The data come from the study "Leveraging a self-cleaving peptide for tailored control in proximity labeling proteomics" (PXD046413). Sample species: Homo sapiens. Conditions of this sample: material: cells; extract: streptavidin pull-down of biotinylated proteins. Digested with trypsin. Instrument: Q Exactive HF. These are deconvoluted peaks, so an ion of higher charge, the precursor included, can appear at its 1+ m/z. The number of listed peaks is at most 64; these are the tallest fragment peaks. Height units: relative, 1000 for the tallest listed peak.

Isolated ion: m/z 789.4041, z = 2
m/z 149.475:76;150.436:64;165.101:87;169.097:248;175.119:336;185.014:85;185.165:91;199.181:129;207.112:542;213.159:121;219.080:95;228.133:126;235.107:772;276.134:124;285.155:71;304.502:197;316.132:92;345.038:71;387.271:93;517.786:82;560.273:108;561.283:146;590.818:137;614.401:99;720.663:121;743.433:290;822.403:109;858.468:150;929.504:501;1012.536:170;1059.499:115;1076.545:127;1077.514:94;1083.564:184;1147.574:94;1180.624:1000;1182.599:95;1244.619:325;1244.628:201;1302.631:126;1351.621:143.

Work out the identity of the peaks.
y1 at 175.119 | y3 at 387.271 | y5 at 614.401 | y6 at 743.433 | y7 at 858.468 | y8 at 929.504 | y9 at 1076.545 | y10 at 1147.574 | y11 at 1244.628 | b2 at 235.107 | y9-64 at 1012.536 | y11-64 at 1180.624 | a2 at 207.112 | int(PA) at 169.097 | int(IV-28) at 185.165 | int(IV) at 213.159 | int(AM[Oxidation]) at 219.080 | int(NI) at 228.133 | int(PAM[Oxidation]) at 316.132

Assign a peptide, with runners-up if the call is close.
* AYVPAM[Oxidation]ADENIIVR | confident, 99%

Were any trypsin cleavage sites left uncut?
It has none.

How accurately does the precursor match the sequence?
We calculate m/z 789.4032, so the error is +1.1 ppm.

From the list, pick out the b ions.
b2.

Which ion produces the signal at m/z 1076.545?
The ion observed at m/z 1076.545 is y9. It represents the last 9 residues (MADENIIVR), charge 1+.